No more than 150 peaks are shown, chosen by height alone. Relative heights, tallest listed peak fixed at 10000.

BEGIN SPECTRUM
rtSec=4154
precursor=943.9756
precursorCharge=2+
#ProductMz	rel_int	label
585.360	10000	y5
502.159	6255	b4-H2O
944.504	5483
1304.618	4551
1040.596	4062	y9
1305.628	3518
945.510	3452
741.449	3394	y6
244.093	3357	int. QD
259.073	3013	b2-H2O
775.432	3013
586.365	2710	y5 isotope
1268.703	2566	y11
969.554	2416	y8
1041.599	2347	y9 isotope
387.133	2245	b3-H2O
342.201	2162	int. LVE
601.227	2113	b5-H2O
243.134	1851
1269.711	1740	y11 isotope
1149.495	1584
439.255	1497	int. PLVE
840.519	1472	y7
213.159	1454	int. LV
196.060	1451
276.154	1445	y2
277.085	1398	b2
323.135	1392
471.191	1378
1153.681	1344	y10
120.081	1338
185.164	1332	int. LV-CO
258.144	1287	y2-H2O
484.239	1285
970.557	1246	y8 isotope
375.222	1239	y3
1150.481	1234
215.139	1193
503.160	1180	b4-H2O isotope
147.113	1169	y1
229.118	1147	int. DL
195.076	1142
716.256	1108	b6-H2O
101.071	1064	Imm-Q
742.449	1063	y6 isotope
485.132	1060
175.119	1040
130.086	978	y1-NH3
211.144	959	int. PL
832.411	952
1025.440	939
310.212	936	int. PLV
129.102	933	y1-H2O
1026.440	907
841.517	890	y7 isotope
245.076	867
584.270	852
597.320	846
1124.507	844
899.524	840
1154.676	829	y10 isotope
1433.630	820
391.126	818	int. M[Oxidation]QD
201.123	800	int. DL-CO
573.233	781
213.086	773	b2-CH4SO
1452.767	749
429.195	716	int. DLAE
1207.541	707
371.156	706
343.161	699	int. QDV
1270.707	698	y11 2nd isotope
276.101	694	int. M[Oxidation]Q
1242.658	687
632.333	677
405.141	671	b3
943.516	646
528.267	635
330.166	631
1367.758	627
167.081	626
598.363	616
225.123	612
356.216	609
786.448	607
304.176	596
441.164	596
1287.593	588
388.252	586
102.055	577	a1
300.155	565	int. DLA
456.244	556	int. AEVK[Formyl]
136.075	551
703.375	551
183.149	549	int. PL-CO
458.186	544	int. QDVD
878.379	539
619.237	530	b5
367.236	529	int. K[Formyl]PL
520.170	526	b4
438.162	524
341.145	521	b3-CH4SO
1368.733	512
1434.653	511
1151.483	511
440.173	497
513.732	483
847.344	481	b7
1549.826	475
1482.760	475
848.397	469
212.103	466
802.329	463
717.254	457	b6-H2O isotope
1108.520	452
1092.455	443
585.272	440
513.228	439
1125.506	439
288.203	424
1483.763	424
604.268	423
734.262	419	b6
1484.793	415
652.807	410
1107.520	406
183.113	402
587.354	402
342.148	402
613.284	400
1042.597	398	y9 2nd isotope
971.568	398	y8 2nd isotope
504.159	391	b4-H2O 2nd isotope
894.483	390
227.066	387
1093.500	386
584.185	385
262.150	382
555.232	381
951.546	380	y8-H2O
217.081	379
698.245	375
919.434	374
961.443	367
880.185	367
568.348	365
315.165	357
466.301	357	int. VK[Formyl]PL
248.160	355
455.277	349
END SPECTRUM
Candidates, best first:
1. EM[Oxidation]QDVDLAEVK[Formyl]PLVEK | high
PTMs: oxidation on M2 and formylation on K11
Molecular formula: C81H135N19O30S
Calculated monoisotopic mass: 1885.9343 Da
Error: +1.2 ppm
Intensity explained: 54%
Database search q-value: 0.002
Protein: Protein NDRG1 (NDRG1, Q92597)
Protein positions: 4-19
Protein's organism: Homo sapiens

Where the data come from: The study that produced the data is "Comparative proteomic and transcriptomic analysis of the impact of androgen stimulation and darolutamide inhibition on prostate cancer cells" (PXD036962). The biological material was derived from Homo sapiens. Recorded for this sample: strain: VCaP; material: prostate cancer cell line. Digestion: trypsin. Instrument and fragmentation method: Q Exactive Plus, HCD.